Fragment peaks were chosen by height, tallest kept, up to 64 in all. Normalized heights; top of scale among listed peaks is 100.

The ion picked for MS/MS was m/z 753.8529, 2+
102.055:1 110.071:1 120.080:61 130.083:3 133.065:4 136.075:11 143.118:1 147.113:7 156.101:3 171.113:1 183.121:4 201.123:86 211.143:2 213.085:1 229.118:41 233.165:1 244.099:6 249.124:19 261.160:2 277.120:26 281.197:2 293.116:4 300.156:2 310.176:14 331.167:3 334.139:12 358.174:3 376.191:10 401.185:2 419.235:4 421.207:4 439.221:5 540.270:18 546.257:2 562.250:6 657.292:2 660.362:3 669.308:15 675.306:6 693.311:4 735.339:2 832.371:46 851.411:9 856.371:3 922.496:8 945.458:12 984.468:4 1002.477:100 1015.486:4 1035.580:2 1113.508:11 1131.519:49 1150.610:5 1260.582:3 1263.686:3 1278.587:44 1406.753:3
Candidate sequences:
#1 DIFEGLYETEYK	0.99
PTMs: none
Molecular formula: C70H99N13O24
Calculated monoisotopic mass: 1505.6926 Da
Intensity explained: 85%
Cleavages seen: 10 of 11
Residues whose order the peaks leave open: D1-I2
Fragment annotation: [(102.055, "immonium E"), (120.080, "immonium F"), (136.075, "immonium Y"), (143.118, "GL-CO internal"), (147.113, "y(1)"), (171.113, "GL internal"), (201.123, "a(2)"), (229.118, "b(2)"), (233.165, "IF-CO internal"), (249.124, "FE-CO internal"), (261.160, "IF internal"), (277.120, "FE internal"), (300.156, "EGL internal"), (310.176, "y(2)"), (334.139, "FEG internal"), (358.174, "b(3)-H2O"), (421.207, "y(3)-H2O"), (439.221, "y(3)"), (540.270, "y(4)"), (562.250, "b(5)"), (669.308, "y(5)"), (832.371, "y(6)"), (945.458, "y(7)"), (984.468, "y(8)-H2O"), (1002.477, "y(8)"), (1113.508, "y(9)-H2O"), (1131.519, "y(9)"), (1260.582, "y(10)-H2O"), (1278.587, "y(10)")]
Probable second peptide in the scan: DQIDIYVDSALVR (2+), giving y(8) 922.496, y(9) 1035.580, y(10) 1150.610, y(11) 1263.686

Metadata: Peptides were produced with trypsin as the protease.